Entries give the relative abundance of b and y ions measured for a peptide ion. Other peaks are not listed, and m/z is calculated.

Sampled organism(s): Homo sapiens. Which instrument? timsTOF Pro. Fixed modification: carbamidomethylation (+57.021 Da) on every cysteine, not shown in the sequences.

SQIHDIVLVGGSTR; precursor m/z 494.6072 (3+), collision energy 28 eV
"329.18","87" (b3)
"363.20","573" (y3)
"420.22","104" (y4)
"466.24","96" (b4)
"477.24","842" (y5)
"576.31","999" (y6)
"577.32","235" (y11(2+))
"581.27","434" (b5)
"689.39","182" (y7)
"694.35","400" (b6)
"793.42","182" (b7)
"906.50","269" (b8)

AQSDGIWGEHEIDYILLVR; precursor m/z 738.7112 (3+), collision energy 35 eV
"200.10","431" (b2)
"274.19","591" (y2)
"387.27","431" (y3)
"402.16","416" (b4)
"459.18","408" (b5)
"500.36","408" (y4)
"572.27","296" (b6)
"605.76","200" (b11(2+))
"613.44","320" (y5)
"635.86","583" (y10(2+))
"700.38","735" (y11(2+))
"728.89","975" (y12(2+))
"776.50","719" (y6)
"815.37","464" (b8)
"821.93","919" (y13(2+))
"878.48","440" (y14(2+))
"891.53","751" (y7)
"906.99","687" (y15(2+))
"944.41","80" (b9)
"964.50","775" (y16(2+))
"1004.61","456" (y8)
"1008.02","999" (y17(2+))
"1072.04","200" (y18(2+))
"1133.66","328" (y9)
"1270.72","168" (y10)
"1456.78","176" (y12)
"1642.86","192" (y13)

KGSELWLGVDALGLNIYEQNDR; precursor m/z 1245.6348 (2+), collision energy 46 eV
"661.29","197" (y5)
"701.36","164" (b6)
"814.45","999" (b7)
"970.54","377" (b9)
"1085.56","164" (b10)
"1221.59","197" (y10)
"1666.92","180" (b16)

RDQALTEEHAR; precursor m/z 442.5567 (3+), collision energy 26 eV
"200.60","135" (b3(2+))
"246.16","85" (y2)
"272.14","165" (b2)
"321.15","84" (y5(2+))
"343.19","78" (b6(2+))
"371.68","65" (y6(2+))
"383.21","333" (y3)
"400.19","406" (b3)
"428.22","61" (y7(2+))
"471.23","999" (b4)
"472.23","77" (b8(2+))
"512.26","440" (y4)
"527.77","80" (y9(2+))
"540.76","54" (b9(2+))
"584.32","435" (b5)
"585.28","63" (y10(2+))
"641.30","415" (y5)
"685.36","73" (b6)
"742.35","615" (y6)
"814.41","192" (b7)
"855.43","27" (y7)
"926.47","13" (y8)
"943.45","65" (b8)
"1054.53","13" (y9)
"1151.54","14" (b10)

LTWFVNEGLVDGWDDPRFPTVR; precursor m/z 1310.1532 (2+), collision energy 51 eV
"472.29","521" (y4)
"619.36","543" (y5)
"761.40","543" (b6)
"872.51","934" (y7)
"987.54","999" (y8)
"1345.66","217" (y11)

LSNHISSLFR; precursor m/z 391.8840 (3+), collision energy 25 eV
"322.19","340" (y2)
"430.24","349" (y7(2+))
"435.27","199" (y3)
"452.23","224" (b4)
"487.26","96" (y8(2+))
"522.30","416" (y4)
"530.78","272" (y9(2+))
"609.34","999" (y5)
"722.42","371" (y6)
"859.48","301" (y7)

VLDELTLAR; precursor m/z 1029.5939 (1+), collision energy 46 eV
"457.23","524" (b4)
"570.31","362" (b5)
"573.37","949" (y5)
"671.36","524" (b6)
"702.41","999" (y6)
"784.45","125" (b7)

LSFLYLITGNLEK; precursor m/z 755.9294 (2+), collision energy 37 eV
"348.19","420" (b3)
"389.24","903" (y3)
"461.28","604" (b4)
"503.28","165" (y4)
"560.30","503" (y5)
"624.34","566" (b5)
"661.35","891" (y6)
"737.42","299" (b6)
"774.44","433" (y7)
"850.51","293" (b7)
"887.52","999" (y8)
"1050.58","407" (y9)
"1163.67","146" (y10)
"1310.74","185" (y11)
"1397.77","70" (y12)

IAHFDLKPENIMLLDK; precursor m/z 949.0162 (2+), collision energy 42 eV
"262.14","515" (y2)
"322.19","474" (b3)
"375.22","131" (y3)
"469.26","353" (b4)
"488.31","404" (y4)
"584.28","333" (b5)
"619.35","464" (y5)
"697.37","999" (b6)
"825.46","343" (b7)
"846.48","585" (y7)
"1072.57","222" (y9)
"1165.60","252" (b10)
"1313.75","101" (y11)
"1428.78","212" (y12)